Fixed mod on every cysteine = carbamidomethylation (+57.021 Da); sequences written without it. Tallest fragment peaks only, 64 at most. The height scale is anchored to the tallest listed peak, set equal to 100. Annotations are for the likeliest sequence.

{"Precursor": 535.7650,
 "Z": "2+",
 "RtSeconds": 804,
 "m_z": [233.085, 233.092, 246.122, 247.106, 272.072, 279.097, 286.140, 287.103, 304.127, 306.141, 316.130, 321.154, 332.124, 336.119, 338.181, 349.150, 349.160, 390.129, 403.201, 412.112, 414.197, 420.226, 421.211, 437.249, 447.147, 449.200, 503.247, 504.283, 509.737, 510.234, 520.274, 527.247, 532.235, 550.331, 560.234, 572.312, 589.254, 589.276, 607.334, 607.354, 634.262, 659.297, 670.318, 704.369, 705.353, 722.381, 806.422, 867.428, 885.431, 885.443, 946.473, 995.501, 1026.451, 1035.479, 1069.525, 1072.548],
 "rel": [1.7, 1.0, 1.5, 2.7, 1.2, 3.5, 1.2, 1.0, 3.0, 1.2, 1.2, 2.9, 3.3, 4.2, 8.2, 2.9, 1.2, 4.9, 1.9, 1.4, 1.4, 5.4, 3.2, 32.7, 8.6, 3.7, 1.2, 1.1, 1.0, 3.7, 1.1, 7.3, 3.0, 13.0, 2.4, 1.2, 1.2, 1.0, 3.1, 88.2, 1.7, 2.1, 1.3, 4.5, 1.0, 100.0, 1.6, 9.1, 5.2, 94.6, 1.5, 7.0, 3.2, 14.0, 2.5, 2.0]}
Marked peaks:
y2 338.181
y3 437.249
y4 550.331
y5 607.354
y6 722.381
y7 885.443
b3 349.150
y3-NH3 420.226
y6-H2O 704.369
y6-NH3 705.353
y7-H2O 867.428
y8-H2O 995.501
b3-NH3 332.124
b4-NH3 447.147
a3 321.154
prec-NH3(2+) 527.247
int. YD 279.097
int. DGL 286.140
int. YDG 336.119
int. YDGL 449.200
Hits:
#1 GQYDGLVYR - 99%
Mods: none; Molecular formula: C48H71N13O15; Calculated mass: 1069.5193 Da; Precursor error: -3.6 ppm; Explained intensity: 83%; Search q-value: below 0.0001; Precursor neutral mass: 1069.515 Da; Residues the ladder does not order: G1-Q2, Y8-R9

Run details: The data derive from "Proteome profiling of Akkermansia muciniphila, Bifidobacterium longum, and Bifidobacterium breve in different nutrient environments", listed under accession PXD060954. The sample comes from Akkermansia muciniphila ATCC BAA-835. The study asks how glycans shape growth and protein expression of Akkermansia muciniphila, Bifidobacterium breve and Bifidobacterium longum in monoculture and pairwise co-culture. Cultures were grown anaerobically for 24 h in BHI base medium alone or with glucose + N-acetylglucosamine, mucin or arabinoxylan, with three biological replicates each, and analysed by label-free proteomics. Recorded for this sample: strain: ATCC BAA-835; treatment: monoculture; medium: BHI base medium; material: cell pellet; time: 24 h. Proteolysis: trypsin. These spectra were measured on timsTOF Pro.